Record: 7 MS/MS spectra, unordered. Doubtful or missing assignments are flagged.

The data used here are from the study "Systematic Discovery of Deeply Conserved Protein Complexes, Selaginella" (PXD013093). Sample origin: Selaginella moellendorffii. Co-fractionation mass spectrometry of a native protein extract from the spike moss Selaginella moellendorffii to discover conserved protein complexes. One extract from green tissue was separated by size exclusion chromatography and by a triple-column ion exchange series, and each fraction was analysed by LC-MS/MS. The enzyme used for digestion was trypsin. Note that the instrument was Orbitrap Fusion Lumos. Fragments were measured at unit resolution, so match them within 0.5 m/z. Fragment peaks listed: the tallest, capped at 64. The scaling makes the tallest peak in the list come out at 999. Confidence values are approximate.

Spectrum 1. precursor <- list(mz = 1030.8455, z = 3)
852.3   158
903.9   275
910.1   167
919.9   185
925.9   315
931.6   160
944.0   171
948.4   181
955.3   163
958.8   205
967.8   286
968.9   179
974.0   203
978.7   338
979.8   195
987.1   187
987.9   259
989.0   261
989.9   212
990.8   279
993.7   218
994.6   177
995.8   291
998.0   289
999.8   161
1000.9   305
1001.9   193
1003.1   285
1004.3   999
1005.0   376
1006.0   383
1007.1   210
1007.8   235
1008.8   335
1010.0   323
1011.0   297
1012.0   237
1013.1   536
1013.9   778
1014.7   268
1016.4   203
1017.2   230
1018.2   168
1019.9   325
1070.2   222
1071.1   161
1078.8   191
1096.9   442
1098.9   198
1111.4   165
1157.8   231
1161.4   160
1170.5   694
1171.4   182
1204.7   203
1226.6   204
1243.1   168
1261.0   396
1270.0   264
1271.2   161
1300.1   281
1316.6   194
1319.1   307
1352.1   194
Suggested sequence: none found
Measured neutral mass: 3089.515 Da

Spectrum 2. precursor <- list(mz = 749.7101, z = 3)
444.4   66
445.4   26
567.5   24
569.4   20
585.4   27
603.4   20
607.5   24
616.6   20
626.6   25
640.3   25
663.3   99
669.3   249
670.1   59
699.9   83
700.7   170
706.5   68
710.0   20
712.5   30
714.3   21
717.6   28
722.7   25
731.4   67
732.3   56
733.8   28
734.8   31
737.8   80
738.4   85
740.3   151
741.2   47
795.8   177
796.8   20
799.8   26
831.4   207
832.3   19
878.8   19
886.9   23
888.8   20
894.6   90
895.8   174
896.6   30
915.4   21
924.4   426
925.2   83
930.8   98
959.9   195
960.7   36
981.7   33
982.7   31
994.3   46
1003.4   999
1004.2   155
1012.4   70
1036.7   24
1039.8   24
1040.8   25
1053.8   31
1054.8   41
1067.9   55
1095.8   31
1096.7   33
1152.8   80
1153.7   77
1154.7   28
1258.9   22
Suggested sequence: LESAGEAPLHSDSTDKTFTIK
Reliability: 0.95
Intensity explained: 49% | Measured neutral mass: 2246.108 Da
Assignments: 1003.4: y19 2+, 924.4: y17 2+, 669.3: y19 3+, 831.4: y15 2+, 959.9: y18 2+, 795.8: y14 2+, 895.8: y16 2+, 737.8: y13-H2O 2+ or y6, 1040.8: y9

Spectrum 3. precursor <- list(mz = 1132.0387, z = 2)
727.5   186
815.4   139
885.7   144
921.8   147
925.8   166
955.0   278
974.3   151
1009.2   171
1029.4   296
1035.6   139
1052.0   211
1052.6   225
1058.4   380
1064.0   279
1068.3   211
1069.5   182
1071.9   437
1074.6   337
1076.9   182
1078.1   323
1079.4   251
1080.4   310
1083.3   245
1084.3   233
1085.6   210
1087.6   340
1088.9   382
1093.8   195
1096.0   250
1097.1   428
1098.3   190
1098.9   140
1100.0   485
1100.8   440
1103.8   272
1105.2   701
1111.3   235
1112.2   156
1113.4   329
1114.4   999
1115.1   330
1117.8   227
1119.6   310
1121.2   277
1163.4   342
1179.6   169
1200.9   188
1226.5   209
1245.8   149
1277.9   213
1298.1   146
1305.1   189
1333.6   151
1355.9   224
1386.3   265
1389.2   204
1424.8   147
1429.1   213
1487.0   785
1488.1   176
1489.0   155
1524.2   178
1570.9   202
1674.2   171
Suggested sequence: VM[Oxidation]SGSLGEPLLEEEDTQVADK
Reliability: 0.30
Competing matches: something unlisted (0.70)
Measured neutral mass: 2262.063 Da
Assignments: 1487.0: y13, 1163.4: y10, 1488.1: y13 13C, 1009.2: y19 2+

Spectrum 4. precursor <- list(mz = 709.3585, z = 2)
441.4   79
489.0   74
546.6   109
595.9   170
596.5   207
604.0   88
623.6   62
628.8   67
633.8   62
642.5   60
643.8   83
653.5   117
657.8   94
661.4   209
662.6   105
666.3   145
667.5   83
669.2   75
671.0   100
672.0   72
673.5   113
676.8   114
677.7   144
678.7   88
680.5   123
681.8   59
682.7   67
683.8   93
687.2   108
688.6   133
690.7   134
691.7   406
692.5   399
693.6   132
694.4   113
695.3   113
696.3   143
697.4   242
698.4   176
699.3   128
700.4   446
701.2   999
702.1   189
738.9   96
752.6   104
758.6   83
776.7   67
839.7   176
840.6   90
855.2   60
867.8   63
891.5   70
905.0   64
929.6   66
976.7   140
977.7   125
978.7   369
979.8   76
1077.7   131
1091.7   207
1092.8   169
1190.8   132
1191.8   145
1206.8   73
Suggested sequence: NIVDHSEYTLAR
Reliability: 0.70
Competing matches: something unlisted (0.30)
Measured neutral mass: 1416.702 Da
Assignments: 700.4: precursor-H2O 2+, 1091.7: y9, 839.7: y7, 1092.8: y9 13C, 666.3: b6, 976.7: y8, 1190.8: y10, 546.6: y9 2+, 752.6: y6, 840.6: y7 13C, 667.5: b6 13C, 489.0: y8 2+, 623.6: y5

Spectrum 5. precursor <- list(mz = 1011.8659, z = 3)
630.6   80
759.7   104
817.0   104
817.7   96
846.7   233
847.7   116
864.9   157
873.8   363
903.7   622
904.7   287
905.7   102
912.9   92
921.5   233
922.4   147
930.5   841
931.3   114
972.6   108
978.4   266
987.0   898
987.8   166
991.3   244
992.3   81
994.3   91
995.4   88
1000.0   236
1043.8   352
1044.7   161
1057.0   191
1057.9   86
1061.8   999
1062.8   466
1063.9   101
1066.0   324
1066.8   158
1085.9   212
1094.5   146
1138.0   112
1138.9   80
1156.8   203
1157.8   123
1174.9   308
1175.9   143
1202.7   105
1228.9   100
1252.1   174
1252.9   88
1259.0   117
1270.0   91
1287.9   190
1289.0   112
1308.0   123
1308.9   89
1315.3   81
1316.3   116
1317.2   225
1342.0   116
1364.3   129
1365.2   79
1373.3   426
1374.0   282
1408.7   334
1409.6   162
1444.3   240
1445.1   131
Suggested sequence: none found
Measured neutral mass: 3032.576 Da

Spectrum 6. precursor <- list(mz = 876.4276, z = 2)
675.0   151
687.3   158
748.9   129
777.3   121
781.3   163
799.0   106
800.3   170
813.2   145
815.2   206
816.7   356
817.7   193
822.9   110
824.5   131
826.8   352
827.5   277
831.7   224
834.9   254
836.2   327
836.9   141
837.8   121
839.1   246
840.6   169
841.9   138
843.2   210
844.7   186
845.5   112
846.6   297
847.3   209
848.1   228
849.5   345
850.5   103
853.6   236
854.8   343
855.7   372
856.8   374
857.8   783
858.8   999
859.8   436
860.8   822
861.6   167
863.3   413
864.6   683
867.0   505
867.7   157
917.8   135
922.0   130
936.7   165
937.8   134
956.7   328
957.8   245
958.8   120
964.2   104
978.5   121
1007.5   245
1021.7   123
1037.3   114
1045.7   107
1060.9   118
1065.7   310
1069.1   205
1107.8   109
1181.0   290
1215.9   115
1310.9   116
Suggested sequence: GASVKEDEPSLFNSSGK
Reliability: 0.40
Competing matches: something unlisted (0.60)
Measured neutral mass: 1750.841 Da
Assignments: 816.7: b8, 1065.7: y10, 817.7: b8 13C, 936.7: y9, 867.7: precursor-H2O 2+

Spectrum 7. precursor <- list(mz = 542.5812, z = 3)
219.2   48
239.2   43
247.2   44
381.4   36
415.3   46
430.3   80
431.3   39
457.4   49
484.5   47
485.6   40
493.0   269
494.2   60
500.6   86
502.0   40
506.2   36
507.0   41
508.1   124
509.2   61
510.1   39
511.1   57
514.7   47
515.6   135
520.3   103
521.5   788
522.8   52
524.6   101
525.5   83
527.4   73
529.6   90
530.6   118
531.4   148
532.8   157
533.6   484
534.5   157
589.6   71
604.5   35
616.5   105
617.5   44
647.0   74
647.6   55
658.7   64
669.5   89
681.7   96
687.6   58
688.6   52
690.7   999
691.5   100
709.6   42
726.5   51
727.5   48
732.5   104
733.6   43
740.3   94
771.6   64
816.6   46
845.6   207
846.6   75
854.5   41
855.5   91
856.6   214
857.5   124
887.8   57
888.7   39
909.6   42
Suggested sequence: M[Oxidation]VSDYTGM[Oxidation]TVQPHK
Reliability: 0.95
Intensity explained: 25% | Measured neutral mass: 1624.722 Da
Assignments: 690.7: y12 2+, 856.6: y7, 857.5: y7 13C, 508.1: y9 2+, 740.3: b13 2+ or y13 2+, 647.0: y11 2+, 457.4: y8 2+, 219.2: a2, 247.2: b2